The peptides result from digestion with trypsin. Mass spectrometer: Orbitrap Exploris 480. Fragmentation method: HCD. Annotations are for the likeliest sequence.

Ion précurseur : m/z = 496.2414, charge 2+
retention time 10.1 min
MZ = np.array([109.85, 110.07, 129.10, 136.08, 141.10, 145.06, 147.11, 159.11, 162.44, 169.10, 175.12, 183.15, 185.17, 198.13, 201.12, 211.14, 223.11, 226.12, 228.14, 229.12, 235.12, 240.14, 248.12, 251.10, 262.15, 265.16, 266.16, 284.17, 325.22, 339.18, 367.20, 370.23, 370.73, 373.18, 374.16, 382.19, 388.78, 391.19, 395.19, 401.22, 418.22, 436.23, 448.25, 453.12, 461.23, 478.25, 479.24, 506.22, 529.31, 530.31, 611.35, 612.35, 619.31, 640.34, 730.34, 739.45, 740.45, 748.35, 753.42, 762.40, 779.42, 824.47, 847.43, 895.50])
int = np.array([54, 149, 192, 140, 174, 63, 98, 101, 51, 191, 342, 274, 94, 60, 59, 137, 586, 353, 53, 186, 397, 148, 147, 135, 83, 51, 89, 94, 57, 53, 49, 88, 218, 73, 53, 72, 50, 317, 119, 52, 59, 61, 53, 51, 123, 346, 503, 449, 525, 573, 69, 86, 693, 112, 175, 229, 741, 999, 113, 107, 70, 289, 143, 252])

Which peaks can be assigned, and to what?
m/z 175.12: y1 +R
m/z 391.19: y3 +SE
m/z 506.22: y4 +D
m/z 619.31: y5 +I
m/z 748.35: y6 +E
m/z 847.43: y7 +V
m/z 145.06: b2 +GS
m/z 373.18: b4 +VE
m/z 730.34: y6-H2O
m/z 226.12: b3-H2O

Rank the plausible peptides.
GSVEIDSER
Confidence: 0.99

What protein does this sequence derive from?
Chemotaxis protein CheA (C3Y92_11455, A0A4V0YQX3, Solidesulfovibrio carbinolicus), residues 540 to 548.